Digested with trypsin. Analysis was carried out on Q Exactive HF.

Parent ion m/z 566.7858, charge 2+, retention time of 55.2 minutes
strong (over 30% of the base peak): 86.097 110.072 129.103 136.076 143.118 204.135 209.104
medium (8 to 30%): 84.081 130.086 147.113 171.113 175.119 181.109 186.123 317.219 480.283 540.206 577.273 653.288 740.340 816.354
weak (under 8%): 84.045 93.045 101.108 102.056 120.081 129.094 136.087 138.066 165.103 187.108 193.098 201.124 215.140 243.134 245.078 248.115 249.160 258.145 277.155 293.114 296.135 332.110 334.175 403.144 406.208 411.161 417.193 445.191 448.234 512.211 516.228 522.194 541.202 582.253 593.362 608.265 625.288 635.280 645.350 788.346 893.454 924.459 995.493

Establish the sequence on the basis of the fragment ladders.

The precursor appears at m/z 566.7858 with charge 2+; its neutral mass is 1131.557 Da.

In the y series, reading runs from the C-terminus and begins at water plus a proton (19.018):
y1 147.113: +128.095 = K
y2 204.135: +57.022 = G
y3 317.219: +113.084 = L/I
y4 480.283: +163.064 = Y
y5 593.362: +113.079 = L/I
y(n) 924.459: +331.097 = an open gap
y(n) 995.493: +71.034 = A
The whole peptide (MH+) lies 137.07 above the last y ion, matching H

b series read N-terminus first; origin at a proton (1.007):
b2 209.104: +208.097 = maybe A + H; order not shown
b3 296.135: +87.031 = S
b4 411.161: +115.026 = D
b5 540.206: +129.045 = E
b6 653.288: +113.082 = L/I
b7 816.354: +163.066 = Y
Delta (MH+ - H2O - last b): 298.20 = an open gap

It matches HASDEIYLGK, which is 1131.556 Da by calculation. The ladders do not distinguish L from I.

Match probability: 99%
Fragment matches:
147.113  y_1
204.135  y_2
317.219  y_3
480.283  y_4
593.362  y_5
924.459  y_8
995.493  y_9
209.104  b_2
296.135  b_3
411.161  b_4
540.206  b_5
653.288  b_6
816.354  b_7
129.103  y_1-H2O
130.086  y_1-NH3
186.123  y_2-H2O
187.108  y_2-NH3
522.194  b_5-H2O
635.280  b_6-H2O
181.109  a_2
512.211  a_5
143.118  internal LG-CO
171.113  internal LG
215.140  internal EI-CO
243.134  internal EI
245.078  internal DE
249.160  internal IY-CO
277.155  internal IY
332.110  internal SDE
334.175  internal YLG
403.144  internal ASDE
445.191  internal SDEI
84.045  immonium E-H2O
84.081  immonium K-NH3
86.097  immonium L/I
101.108  immonium K
102.056  immonium E
110.072  immonium H
136.076  immonium Y